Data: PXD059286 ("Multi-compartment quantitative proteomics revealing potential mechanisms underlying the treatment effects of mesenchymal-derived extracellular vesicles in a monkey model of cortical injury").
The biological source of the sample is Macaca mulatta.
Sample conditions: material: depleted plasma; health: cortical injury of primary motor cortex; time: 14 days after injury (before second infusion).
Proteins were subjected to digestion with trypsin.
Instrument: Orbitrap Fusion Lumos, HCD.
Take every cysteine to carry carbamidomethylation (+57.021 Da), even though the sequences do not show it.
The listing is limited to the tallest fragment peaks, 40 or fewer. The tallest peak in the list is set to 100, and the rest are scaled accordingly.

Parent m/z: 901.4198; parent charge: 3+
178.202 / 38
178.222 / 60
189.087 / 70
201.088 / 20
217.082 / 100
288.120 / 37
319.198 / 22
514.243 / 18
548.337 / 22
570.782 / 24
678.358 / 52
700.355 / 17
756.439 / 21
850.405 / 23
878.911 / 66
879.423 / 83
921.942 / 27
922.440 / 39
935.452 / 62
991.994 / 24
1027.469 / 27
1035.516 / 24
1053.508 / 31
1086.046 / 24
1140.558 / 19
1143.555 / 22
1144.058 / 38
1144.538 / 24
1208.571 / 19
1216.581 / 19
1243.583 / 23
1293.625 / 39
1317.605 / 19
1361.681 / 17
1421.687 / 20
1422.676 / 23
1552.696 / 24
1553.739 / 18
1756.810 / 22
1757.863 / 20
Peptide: SEAEDTSLLGFMQDYMQHATKTAK
Probability: 99%
Could also be: none
Modified residues: none
Calculated mass: 2701.2364 Da
Mass error: +0.4 ppm
Matched intensity: 54%
Bond coverage: 15 of 23
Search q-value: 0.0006
Observed mass: 2701.238 Da
Peptide ends: one end was not made by the enzyme
Fragment ions:
178.202 / 38 ?
178.222 / 60 ?
189.087 / 70 a2
201.088 / 20 int(EA)
217.082 / 100 b2
288.120 / 37 b3
319.198 / 22 y3
514.243 / 18 ?
548.337 / 22 y5
570.782 / 24 ?
678.358 / 52 ?
700.355 / 17 ?
756.439 / 21 y7
850.405 / 23 y14++
878.911 / 66 y15++
879.423 / 83 ?
921.942 / 27 ?
922.440 / 39 ?
935.452 / 62 y16++
991.994 / 24 y17++
1027.469 / 27 ?
1035.516 / 24 y18++
1053.508 / 31 ?
1086.046 / 24 y19++
1140.558 / 19 ?
1143.555 / 22 y20++
1144.058 / 38 y20++ isotope
1144.538 / 24 ?
1208.571 / 19 ?
1216.581 / 19 ?
1243.583 / 23 y22++
1293.625 / 39 y11
1317.605 / 19 ?
1361.681 / 17 ?
1421.687 / 20 y12
1422.676 / 23 ?
1552.696 / 24 y13
1553.739 / 18 ?
1756.810 / 22 y15
1757.863 / 20 ?